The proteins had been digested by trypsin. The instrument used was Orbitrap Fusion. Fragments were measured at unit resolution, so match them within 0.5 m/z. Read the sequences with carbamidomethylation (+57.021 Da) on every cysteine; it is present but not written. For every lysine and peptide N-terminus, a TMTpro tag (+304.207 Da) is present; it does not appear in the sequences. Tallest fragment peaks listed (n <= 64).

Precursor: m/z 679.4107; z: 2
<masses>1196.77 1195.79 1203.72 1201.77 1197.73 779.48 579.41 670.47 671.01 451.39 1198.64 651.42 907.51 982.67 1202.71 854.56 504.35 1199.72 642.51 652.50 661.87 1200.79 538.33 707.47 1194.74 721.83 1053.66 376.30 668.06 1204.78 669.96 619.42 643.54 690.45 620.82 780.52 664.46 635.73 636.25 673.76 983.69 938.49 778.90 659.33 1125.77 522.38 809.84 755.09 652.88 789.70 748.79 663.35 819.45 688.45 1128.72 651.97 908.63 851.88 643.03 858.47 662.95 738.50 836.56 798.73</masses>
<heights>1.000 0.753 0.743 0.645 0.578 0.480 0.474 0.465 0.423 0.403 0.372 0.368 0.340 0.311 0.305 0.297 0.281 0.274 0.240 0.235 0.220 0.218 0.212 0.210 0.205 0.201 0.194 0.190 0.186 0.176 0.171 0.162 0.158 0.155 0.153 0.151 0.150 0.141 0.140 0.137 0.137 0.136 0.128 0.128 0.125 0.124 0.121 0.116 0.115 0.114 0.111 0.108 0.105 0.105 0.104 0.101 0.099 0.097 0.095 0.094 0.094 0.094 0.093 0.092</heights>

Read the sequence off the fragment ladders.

The 2+ precursor at m/z 679.4107 corresponds to a neutral mass of 1356.807 Da.

y series, read from the C-terminus, starting from water plus a proton (19.018):
y1 451.39: +432.37 = K(+304.21)
y2 522.38: +70.99 = A
y3 579.41: +57.03 = G
y4 707.47: +128.06 = Q
y5 854.56: +147.09 = F
y ion 982.67: +128.11 = a gap that may be Q, or A + G (this step gives no order)
From: last y ion; to: whole peptide (MH+); difference: 375.14 = A with the terminal +304.21

The b ions, taken from the N-terminus, build up from a proton (1.007):
b1 376.30: +375.29 = A with the terminal +304.21
b ion 504.35: +128.05 = a gap that may be Q, or A + G (this step gives no order)
b ion 651.42: +147.07 = F
b ion 779.48: +128.06 = Q
b ion 907.51: +128.03 = a gap that may be Q, or A + G (this step gives no order)
From the final b ion to the whole peptide (MH+ minus water): 432.29 = K(+304.21)

Result: A{128.05}FQGAK, incomplete where a mass is shown.

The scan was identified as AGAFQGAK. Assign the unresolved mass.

128.05 Da is GA, whose residues add up to 128.059.
Peptide mass: 1356.801 Da (calculated).

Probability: 0.99
Peaks accounted for:
- y1, 451.39
- y2, 522.38
- y3, 579.41
- y4, 707.47
- y5, 854.56
- y7, 982.67
- b1, 376.30
- b3, 504.35
- b4, 651.42
- b5, 779.48
- b7, 907.51
- y4-NH3, 690.45
- b6-NH3, 819.45
- b6 or y5-H2O, 836.56
- p-H2O 2+, 670.47
- b5 M+1, 780.52
- b7 M+1, 908.63
- y7 M+1, 983.69